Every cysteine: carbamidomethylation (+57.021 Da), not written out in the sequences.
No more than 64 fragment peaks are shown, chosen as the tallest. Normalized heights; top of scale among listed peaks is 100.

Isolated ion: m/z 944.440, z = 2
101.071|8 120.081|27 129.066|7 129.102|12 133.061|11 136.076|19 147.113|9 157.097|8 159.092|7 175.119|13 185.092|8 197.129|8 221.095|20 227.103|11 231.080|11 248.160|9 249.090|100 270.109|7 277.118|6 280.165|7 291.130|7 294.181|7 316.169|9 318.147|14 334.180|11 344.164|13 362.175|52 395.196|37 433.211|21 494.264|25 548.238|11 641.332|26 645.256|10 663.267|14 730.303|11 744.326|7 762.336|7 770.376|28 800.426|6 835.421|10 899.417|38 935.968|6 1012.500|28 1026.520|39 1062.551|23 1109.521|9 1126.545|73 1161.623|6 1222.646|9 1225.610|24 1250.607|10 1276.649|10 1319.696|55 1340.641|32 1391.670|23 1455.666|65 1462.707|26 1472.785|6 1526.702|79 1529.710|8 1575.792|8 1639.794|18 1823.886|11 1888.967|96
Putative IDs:
1) M[Oxidation]TLADDVNLEEFVM[Oxidation]TK - 99%
Modifications: oxidation on M1 and oxidation on M14; Elemental formula: C80H130N18O30S2; Theoretical neutral mass: 1886.8642 Da; Share of listed intensity explained: 70%; Bond coverage: 14 of 15; Observed mass: 1886.865 Da; Stretches of unproven order: M1-T2
Fragment assignments:
y1: 147.113
y2: 248.160
y3: 395.196
y4: 494.264
y5: 641.332
y6: 770.376
y7: 899.417
y8: 1012.500
y9: 1126.545
y10: 1225.610
y11: 1340.641
y12: 1455.666
y13: 1526.702
y14: 1639.794
b2: 249.090
b3: 362.175
b4: 433.211
b5: 548.238
b6: 663.267
b7: 762.336
y1-H2O: 129.102
y7-CH4SO: 835.421
y9-CH4SO: 1062.551
y9-NH3: 1109.521
y11-CH4SO: 1276.649
y12-CH4SO: 1391.670
y13-CH4SO: 1462.707
y14-CH4SO: 1575.792
b2-CH4SO: 185.092
b2-H2O: 231.080
b3-H2O: 344.164
b6-H2O: 645.256
b7-H2O: 744.326
a2: 221.095
a3: 334.180
EF internal: 277.118
imm(F): 120.081

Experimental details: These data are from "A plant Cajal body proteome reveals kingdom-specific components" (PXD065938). Biological source: Nicotiana benthamiana. Conditions of this sample: material: leaf nuclear fractions and isolated Cajal bodies; extract: fluorescence-activated sorted nuclei and particles, crosslink reversed; method: label-free, Orbitrap Exploris 480, top20 HCD; pooled peak list. Proteins were proteolysed with trypsin. The software merged each recognised isotope cluster into one peak at charge 1.